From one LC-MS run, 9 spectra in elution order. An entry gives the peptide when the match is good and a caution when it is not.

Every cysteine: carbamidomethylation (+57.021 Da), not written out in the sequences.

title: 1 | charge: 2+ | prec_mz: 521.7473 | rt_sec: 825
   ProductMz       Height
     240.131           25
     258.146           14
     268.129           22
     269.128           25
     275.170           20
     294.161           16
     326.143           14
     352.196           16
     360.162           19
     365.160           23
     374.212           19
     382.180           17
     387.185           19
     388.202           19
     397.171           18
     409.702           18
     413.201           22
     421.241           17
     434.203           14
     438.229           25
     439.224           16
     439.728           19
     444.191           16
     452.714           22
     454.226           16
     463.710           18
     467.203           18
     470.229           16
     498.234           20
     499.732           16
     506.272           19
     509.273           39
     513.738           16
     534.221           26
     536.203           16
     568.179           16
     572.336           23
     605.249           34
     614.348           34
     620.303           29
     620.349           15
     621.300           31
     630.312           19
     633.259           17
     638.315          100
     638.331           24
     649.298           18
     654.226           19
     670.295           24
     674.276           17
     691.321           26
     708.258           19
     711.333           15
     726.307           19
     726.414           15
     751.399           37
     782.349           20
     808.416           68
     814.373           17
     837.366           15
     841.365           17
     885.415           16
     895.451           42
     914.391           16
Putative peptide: M(+15.99)SGLEAYQK
Chance of being right: 0.99
Share of listed intensity explained: 33%
Neutral mass: 1041.480 Da
Stretches of unproven order: Q8-K9
Peak assignments:
- y5+, 638.315
- y7+, 808.416
- y8+, 895.451
- y4+, 509.273
- y6+, 751.399
- b6+, 605.249
- y5-H2O+, 620.303
- b5+, 534.221
- y3+, 438.229
- y2+, 275.170
- internal SGLE, 387.185
- y8-H2O++, 439.224
- y2-NH3+, 258.146

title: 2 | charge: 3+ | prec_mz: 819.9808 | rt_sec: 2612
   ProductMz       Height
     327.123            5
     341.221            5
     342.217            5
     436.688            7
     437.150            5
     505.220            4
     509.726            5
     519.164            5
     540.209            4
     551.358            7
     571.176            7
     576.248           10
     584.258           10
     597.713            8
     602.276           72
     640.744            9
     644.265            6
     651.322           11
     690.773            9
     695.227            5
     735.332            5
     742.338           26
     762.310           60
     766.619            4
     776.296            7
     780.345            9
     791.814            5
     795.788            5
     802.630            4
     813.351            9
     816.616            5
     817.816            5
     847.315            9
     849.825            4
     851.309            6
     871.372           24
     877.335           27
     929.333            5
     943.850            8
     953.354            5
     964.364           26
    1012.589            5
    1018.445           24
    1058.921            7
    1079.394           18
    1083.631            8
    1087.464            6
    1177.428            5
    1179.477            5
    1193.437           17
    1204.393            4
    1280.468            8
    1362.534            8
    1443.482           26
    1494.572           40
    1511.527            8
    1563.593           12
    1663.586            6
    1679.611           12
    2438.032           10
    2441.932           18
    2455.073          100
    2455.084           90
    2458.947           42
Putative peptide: WGMGICAELCSNDSDCPNDEK
Chance of being right: 0.90
Share of listed intensity explained: 38%
Neutral mass: 2456.921 Da
Stretches of unproven order: W1-L9, N18-K21
Peak assignments:
- y5+, 602.276
- y6+, 762.310
- b13+, 1494.572
- y7+, 877.335
- y8+, 964.364
- b9+, 1018.445
- y9+, 1079.394
- y10+, 1193.437
- b15-NH3+, 1679.611
- b14-H2O+, 1563.593
- y5-H2O+, 584.258
- y11++, 640.744
- y11+, 1280.468
- b12-NH3+, 1362.534
- y4+, 505.220
- y9++, 540.209

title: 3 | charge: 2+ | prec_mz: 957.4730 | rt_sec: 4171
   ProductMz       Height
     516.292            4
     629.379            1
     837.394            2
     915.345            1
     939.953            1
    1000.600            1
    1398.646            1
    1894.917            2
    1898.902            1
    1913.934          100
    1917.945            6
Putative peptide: LQECCSHGLSLIPMLR
Chance of being right: 0.60
Neutral mass: 1912.931 Da
Peak assignments:
- parent+, 1913.934
- y4+, 516.292
- b12+, 1398.646
- b7+, 915.345
- y5+, 629.379

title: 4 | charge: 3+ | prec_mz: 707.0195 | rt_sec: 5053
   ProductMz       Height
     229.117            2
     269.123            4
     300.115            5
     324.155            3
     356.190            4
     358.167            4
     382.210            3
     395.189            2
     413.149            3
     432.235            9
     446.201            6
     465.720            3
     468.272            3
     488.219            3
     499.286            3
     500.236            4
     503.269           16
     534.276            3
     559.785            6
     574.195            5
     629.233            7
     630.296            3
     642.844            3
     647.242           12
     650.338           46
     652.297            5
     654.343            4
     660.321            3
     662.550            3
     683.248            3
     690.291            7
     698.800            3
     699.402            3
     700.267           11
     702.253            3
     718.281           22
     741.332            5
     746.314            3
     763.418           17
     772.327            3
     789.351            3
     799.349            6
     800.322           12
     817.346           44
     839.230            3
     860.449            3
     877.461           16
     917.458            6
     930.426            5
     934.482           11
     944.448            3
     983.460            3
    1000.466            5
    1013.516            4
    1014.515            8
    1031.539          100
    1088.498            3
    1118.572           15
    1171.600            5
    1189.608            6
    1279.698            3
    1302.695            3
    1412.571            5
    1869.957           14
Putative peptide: ACETQGAVLASPGNLFAAWR
Chance of being right: 0.99
Share of listed intensity explained: 78%
Neutral mass: 2118.037 Da
Stretches of unproven order: A1-G6, A18-R20
Peak assignments:
- y9+, 1031.539
- y5+, 650.338
- b8+, 817.346
- b7+, 718.281
- y6+, 763.418
- y4+, 503.269
- y7+, 877.461
- y10+, 1118.572
- y18-H2O+, 1869.957
- b8-NH3+, 800.322
- b6+, 647.242
- b7-H2O+, 700.267
- y8+, 934.482
- y3+, 432.235
- y9-NH3+, 1014.515
- b6-H2O+, 629.233
- y10++, 559.785
- y11+, 1189.608
- b8-H2O+, 799.349
- y8-NH3+, 917.458
- b9+, 930.426
- y11-H2O+, 1171.600
- internal PGN, 269.123
- internal QGAV, 356.190
- b11+, 1088.498
- a8+, 789.351
- y12+, 1302.695
- y6++, 382.210
- b10-H2O+, 983.460
- y12-H2O++, 642.844
- y7-NH3+, 860.449

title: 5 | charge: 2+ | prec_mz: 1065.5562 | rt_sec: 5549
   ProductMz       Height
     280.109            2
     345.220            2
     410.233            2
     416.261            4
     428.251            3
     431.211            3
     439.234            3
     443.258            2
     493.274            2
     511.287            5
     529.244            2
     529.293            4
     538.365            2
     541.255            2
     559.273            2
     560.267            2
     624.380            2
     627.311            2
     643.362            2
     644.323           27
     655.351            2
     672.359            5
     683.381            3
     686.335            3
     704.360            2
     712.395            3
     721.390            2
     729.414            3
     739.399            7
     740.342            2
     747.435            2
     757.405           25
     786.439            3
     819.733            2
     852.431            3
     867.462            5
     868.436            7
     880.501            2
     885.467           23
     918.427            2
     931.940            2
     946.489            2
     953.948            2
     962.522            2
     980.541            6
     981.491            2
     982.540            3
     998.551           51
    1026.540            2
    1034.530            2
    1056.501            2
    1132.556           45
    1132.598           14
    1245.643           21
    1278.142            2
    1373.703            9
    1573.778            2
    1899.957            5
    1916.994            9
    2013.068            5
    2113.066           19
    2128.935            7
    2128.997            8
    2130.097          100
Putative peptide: NVLTTDIQIPDFDLEAGIR
Chance of being right: 0.50
Also possible: NVITTDIQIPDFDLEAGIR 0.50
Neutral mass: 2129.098 Da
Peak assignments for the first candidate:
- parent+, 2130.097
- b9+, 998.551
- y10+, 1132.556
- b6+, 644.323
- b7+, 757.405
- b8+, 885.467
- y11+, 1245.643
- y12+, 1373.703
- y17+, 1916.994
- b7-H2O+, 739.399
- b8-NH3+, 868.436
- b9-H2O+, 980.541
- b8-H2O+, 867.462
- y17-NH3+, 1899.957
- b5-H2O+, 511.287
- b5+, 529.293
- y4+, 416.261
- a7+, 729.414
- internal LTTD, 431.211
- b4+, 428.251
- y3+, 345.220
- b4-H2O+, 410.233

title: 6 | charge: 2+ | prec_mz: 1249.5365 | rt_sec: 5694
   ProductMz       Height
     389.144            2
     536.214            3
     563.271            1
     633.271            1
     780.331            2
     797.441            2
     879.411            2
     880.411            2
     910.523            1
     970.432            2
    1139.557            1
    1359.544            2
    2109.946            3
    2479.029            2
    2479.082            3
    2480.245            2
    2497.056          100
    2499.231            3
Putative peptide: ECVFPFVFLGETYEGCTTEGR
Chance of being right: 0.90
Share of listed intensity explained: 14%
Neutral mass: 2497.058 Da
Stretches of unproven order: E1-V3, F8-L9, G10-C16, T17-R21
Peak assignments:
- b4+, 536.214
- y18+, 2109.946
- b6+, 780.331
- y12+, 1359.544
- b3+, 389.144
- b7+ 13C, 880.411
- b7+, 879.411
- y5+, 563.271
- b9+, 1139.557
- b5+, 633.271

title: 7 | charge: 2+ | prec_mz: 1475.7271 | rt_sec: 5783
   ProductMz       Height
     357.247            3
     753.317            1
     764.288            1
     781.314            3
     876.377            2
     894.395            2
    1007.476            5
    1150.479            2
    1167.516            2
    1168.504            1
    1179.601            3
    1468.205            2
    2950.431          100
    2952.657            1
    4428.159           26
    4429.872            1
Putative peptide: TDTYNWLLCPTGETLTEEVELQLPK
Chance of being right: 0.60
Neutral mass: 2949.440 Da
Peak assignments:
- parent+, 2950.431
- b8+, 1007.476
- y3+, 357.247
- b6+, 781.314
- b7-H2O+, 876.377
- b7+, 894.395
- b9+, 1167.516
- b9-NH3+, 1150.479
- b6-NH3+, 764.288
- a6+, 753.317

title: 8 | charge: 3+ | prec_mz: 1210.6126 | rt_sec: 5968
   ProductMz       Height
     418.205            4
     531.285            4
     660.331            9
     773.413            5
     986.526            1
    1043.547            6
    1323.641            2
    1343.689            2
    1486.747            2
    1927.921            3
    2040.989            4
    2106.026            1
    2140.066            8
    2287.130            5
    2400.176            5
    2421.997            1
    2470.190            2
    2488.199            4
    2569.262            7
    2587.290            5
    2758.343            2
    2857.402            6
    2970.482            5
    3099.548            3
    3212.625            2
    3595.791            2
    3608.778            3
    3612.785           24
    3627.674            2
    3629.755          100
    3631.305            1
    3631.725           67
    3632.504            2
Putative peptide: VITNFNSAHDNTGNIITDLVFNSVGNVLELNER
Chance of being right: 0.90
Share of listed intensity explained: 28%
Neutral mass: 3628.816 Da
Stretches of unproven order: V1-D18, N22-S23, N31-R33
Peak assignments:
- y5+, 660.331
- b20+, 2140.066
- b24-H2O+, 2569.262
- b27+, 2857.402
- y9+, 1043.547
- y6+, 773.413
- b21+, 2287.130
- b24+, 2587.290
- b28+, 2970.482
- b19+, 2040.989
- y4+, 531.285
- y3+, 418.205
- b23+, 2488.199
- b29+, 3099.548
- b18+, 1927.921
- b30+, 3212.625
- y12+, 1343.689
- b23-H2O+, 2470.190
- b26+, 2758.343
- y8+, 986.526

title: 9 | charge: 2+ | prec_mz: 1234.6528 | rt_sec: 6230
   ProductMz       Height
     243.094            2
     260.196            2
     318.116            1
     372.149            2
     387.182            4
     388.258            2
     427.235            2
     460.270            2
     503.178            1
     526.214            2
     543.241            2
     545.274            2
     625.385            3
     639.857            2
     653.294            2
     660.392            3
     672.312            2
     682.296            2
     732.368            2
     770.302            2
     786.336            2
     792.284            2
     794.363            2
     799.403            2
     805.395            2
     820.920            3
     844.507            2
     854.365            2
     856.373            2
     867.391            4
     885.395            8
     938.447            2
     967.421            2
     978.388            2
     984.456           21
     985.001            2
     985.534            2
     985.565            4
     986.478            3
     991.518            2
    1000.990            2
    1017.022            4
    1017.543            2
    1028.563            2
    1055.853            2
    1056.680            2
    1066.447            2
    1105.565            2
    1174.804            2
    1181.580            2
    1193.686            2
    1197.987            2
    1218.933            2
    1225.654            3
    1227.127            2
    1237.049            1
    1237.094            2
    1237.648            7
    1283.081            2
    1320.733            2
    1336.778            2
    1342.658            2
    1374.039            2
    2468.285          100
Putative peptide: GEDLQQDVVPAEMLVALVTELAK
Chance of being right: 0.90
Share of listed intensity explained: 59%
Neutral mass: 2467.291 Da
Stretches of unproven order: G1-Q5, Q6-D7, P10-M13, L14-V15, A16-L17, V18-T19, E20-K23
Peak assignments:
- parent+, 2468.285
- b9+, 984.456
- b8+, 885.395
- b8-H2O+, 867.391
- y6+, 660.392
- parent-H2O++, 1225.654
- y8+, 844.507
- y10+, 1056.680
- b5-NH3+, 526.214
- b9-NH3+, 967.421
- internal QQD, 372.149
- b5+, 543.241
- b6-H2O+, 653.294
- y4+, 460.270
- b7+, 786.336

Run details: The digestion used trypsin. Acquired on timsTOF Pro.